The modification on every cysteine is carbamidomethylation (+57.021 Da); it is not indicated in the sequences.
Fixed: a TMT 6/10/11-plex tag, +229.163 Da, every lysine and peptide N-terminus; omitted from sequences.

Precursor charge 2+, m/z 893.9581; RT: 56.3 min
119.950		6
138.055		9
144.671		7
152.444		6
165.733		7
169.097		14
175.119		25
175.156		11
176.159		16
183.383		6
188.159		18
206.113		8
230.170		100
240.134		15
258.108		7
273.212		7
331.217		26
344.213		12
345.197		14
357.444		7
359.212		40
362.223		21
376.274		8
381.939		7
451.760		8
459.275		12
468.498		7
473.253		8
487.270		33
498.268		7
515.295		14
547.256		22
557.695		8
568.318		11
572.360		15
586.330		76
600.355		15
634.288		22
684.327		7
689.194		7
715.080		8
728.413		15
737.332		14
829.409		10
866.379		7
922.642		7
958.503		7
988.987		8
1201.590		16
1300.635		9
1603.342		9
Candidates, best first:
- EQLQTEQDAPAATR, probability 0.99
PTMs: only the fixed ones
Chemical formula: C71[13C]4H124N21[15N]O28
Precursor mass error: -2.4 ppm
Intensity explained: 60%
Bond coverage: 8 of 13
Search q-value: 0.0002
Protein match: E3 ubiquitin-protein ligase RNF170 (RNF170, Q96K19)
Organism: Homo sapiens
Order taken from the database: T5-E6, Q7-D8, P10-T13
Peak identities: 169.097: internal AP, 175.119: y1, 230.170: tag ion, 240.134: internal APA, 258.108: internal EQ, 331.217: a1, 359.212: b1, 459.275: a2, 487.270: b2, 498.268: y5-NH3, 515.295: y5, 568.318: y6-H2O, 572.360: a3, 586.330: y6, 600.355: b3, 684.327: y7-NH3, 728.413: b4, 829.409: y8, 958.503: b6, 1201.590: b8

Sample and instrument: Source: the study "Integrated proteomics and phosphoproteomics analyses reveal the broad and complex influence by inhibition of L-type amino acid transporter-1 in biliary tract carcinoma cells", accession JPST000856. Sample source (organism): Homo sapiens. Conditions of this sample: strain: KKU-213; material: biliary tract cancer cells; extract: whole proteome. Digestion of the proteins employed trypsin. The peptides were measured on Q Exactive.